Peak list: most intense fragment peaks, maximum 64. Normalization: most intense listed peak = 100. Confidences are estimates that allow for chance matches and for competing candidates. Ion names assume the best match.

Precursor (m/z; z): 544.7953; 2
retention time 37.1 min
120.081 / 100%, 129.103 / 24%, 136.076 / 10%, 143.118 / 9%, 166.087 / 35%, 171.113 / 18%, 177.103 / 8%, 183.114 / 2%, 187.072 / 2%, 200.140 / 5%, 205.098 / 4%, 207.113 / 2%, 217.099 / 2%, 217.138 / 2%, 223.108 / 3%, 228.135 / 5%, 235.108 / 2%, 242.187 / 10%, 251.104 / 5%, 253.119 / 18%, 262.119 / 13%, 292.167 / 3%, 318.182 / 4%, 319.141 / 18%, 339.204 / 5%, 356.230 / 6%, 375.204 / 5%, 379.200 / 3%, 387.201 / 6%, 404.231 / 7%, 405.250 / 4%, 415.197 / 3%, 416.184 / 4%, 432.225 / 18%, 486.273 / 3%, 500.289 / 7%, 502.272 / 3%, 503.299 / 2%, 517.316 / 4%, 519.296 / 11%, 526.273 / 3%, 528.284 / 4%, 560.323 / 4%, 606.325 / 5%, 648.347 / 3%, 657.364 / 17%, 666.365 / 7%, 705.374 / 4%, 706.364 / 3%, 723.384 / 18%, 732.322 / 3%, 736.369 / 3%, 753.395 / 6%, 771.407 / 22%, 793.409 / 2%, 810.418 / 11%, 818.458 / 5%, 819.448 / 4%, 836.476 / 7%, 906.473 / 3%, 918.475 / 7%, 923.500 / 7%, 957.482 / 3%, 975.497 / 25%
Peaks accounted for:
- 166.087: y1 +F
- 253.119: y2 +S
- 416.184: y3 +Y
- 657.364: y5 +LK
- 771.407: y6 +N
- 918.475: y7 +F
- 975.497: y8 +G
- 171.113: b2 +LG
- 318.182: b3 +F
- 432.225: b4 +N
- 836.476: b7 +LKY
- 923.500: b8 +S
- 235.108: y2-H2O
- 526.273: y4-H2O
- 753.395: y6-H2O
- 957.482: y8-H2O
- 415.197: b4-NH3
- 528.284: b5-NH3
- 818.458: b7-H2O
- 819.448: b7-NH3
- 906.473: b8-NH3
- 143.118: a2
- 404.231: a4
- 177.103: int. GF-CO
- 200.140: int. NL-CO
- 205.098: int. GF
- 223.108: int. YS-CO
- 228.135: int. NL
- 242.187: int. LK
- 251.104: int. YS
- 262.119: int. FN
- 292.167: int. KY
- 319.141: int. GFN
- 356.230: int. NLK
- 375.204: int. FNL
- 379.200: int. KYS
- 405.250: int. LKY
- 503.299: int. FNLK
- 519.296: int. NLKY
- 120.081: immonium F
- 136.076: immonium Y
Call: LGFNLKYSF
Probability: 0.99
Formula: C54H77N11O13; Share of listed intensity explained: 78%; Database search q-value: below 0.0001; Protein: Porin (DVU_0799, Q72DY0); Organism: Nitratidesulfovibrio vulgaris; Order not fixed by the main ion series: L5-K6

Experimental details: Organisms in this study: Nitratidesulfovibrio vulgaris str. Hildenborough and Methanococcus maripaludis S2. Sample details: material: whole cells; medium: CCMA medium, anaerobic, 37 °C; time: stationary phase. Enzyme used for proteolysis: trypsin. Tandem mass spectra were obtained on Orbitrap Exploris 480 by means of HCD fragmentation.